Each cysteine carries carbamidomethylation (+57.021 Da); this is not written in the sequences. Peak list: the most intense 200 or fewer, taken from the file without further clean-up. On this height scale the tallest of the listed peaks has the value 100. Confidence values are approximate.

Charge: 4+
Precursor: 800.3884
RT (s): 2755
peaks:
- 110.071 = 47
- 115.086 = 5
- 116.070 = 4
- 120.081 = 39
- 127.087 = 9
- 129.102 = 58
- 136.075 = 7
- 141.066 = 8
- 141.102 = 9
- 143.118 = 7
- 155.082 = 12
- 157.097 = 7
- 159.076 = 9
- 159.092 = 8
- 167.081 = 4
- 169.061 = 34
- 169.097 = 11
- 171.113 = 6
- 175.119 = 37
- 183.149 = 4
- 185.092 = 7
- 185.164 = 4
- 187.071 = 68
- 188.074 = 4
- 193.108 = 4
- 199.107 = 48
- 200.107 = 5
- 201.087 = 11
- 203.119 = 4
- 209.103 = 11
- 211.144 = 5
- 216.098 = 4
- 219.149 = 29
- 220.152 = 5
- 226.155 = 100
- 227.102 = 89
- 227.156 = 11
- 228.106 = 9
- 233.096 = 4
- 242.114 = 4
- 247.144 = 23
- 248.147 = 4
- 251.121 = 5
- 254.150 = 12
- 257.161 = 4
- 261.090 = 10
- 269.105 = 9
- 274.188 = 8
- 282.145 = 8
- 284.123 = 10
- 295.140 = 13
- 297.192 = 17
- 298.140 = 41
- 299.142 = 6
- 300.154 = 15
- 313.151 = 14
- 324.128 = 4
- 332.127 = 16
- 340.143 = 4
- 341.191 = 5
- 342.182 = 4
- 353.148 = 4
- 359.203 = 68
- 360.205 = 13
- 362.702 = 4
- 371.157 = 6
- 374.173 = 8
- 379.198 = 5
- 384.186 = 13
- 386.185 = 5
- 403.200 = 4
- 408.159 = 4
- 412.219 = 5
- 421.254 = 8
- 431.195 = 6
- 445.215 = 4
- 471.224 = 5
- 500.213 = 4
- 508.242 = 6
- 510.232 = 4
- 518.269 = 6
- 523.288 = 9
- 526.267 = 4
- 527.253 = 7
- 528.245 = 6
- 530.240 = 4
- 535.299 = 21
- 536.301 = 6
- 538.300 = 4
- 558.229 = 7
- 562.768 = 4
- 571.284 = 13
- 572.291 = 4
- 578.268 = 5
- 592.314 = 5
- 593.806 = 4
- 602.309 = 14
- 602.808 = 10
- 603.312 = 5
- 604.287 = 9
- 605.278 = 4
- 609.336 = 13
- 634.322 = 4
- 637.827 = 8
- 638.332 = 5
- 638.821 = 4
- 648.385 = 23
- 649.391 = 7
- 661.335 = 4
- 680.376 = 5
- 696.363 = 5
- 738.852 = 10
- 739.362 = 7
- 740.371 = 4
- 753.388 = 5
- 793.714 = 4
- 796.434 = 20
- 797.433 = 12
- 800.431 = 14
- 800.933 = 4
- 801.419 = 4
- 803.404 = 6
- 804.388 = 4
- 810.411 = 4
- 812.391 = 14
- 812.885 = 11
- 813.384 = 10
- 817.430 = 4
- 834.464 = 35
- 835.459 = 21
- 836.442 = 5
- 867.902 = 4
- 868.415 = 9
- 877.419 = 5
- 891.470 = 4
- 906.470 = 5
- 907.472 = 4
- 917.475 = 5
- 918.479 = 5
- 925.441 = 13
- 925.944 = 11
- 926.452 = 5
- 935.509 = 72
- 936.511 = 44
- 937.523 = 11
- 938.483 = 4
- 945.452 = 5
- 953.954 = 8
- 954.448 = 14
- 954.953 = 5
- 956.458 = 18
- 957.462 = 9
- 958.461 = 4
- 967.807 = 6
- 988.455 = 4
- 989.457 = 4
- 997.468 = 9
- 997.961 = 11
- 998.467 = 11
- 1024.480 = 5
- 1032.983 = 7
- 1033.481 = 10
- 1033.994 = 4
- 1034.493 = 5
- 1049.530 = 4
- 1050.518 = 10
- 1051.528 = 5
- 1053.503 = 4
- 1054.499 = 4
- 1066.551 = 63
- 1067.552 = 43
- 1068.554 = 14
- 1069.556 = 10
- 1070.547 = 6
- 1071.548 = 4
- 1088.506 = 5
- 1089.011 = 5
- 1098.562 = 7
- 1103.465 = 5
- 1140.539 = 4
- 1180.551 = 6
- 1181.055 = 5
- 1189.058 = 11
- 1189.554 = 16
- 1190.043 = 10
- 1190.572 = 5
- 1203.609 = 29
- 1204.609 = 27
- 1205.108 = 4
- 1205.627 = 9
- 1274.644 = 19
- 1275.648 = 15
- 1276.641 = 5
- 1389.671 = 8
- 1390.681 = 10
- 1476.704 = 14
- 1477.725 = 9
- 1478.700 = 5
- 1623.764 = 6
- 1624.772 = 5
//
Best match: EGLPEAPKPSQASGPEFSDAHMTWLNFVR (prob. 0.99)
Chemical formula: C143H212N38O44S
Monoisotopic mass: 3197.5240 Da
Mass error: +0.1 ppm
Intensity explained: 71%
Backbone bonds with an ion: 21 of 28
Peak labels:
110.071	Imm-H
120.081	Imm-F
127.087	internal GP-CO
141.102	internal AP-CO
143.118	internal GL-CO
155.082	internal GP
157.097	internal PS-CO
159.076	a2
159.092	Imm-W
167.081	internal PS-H2O
169.061	b2-H2O
169.097	internal AP
171.113	internal GL
175.119	y1
183.149	internal LP-CO
185.092	internal PS
187.071	b2
188.074	b2 iso1
199.107	internal PE-CO
201.087	internal EA
209.103	internal AH
211.144	internal LP
216.098	internal SQ
219.149	internal FV-CO
220.152	internal FV-CO iso1
226.155	internal PK
227.102	internal PE
227.156	internal PK iso1
228.106	internal PE iso1
233.096	internal MT
242.114	internal SGP
247.144	internal FV
248.147	internal FV iso1
257.161	y2-NH3
269.105	internal HM
274.188	y2
282.145	b3-H2O
284.123	internal GPE
295.140	internal PSQ-H2O
297.192	internal APK
298.140	internal PEA
299.142	internal PEA iso1
300.154	b3
313.151	internal PSQ
324.128	internal DAH
340.143	internal AHM
371.157	internal SGPE
374.173	internal PEF
379.198	b4-H2O
384.186	internal PSQA
421.254	y3
431.195	internal GPEF
508.242	b5-H2O
518.269	y4-NH3
523.288	internal PEAPK
528.245	internal PSQASG
535.299	y4
536.301	y4 iso1
538.300	internal PKPSQ
602.309	y9 2+
602.808	y9 2+ iso1
603.312	y9 2+ iso2
609.336	internal PKPSQA
637.827	y10 2+
638.332	y10 2+ iso1
648.385	y5
649.391	y5 iso1
738.852	y12 2+
812.391	y13 2+
812.885	y13 2+ iso1
813.384	y13 2+ iso2
817.430	y6-NH3
834.464	y6
867.902	y14-H2O 2+
918.479	y7-NH3
925.441	y15 2+
925.944	y15 2+ iso1
926.452	y15 2+ iso2
935.509	y7
936.511	y7 iso1
937.523	y7 iso2
953.954	y16 2+
954.448	b19-NH3 2+
954.953	b19-NH3 2+ iso1
988.455	y17-H2O 2+
997.468	y17 2+
1024.480	y18-NH3 2+
1032.983	y18 2+
1033.481	y18 2+ iso1
1049.530	y8-NH3
1066.551	y8
1067.552	y8 iso1
1068.554	y8 iso2
1069.556	y8 iso3
1088.506	y19-NH3 2+
1089.011	y19-NH3 2+ iso1
1140.539	y20 2+
1180.551	y21-NH3 2+
1181.055	y21-NH3 2+ iso1
1189.058	y21 2+
1189.554	y21 2+ iso1
1203.609	y9
1204.609	y9 iso1
1205.627	b12
1274.644	y10
1275.648	y10 iso1
1276.641	y10 iso2
1389.671	y11
1390.681	y11 iso1
1476.704	y12
1623.764	y13
1624.772	y13 iso1

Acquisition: Sample details: run type: standard. The data were collected using HCD fragmentation. These are synthetic peptides, not a digest.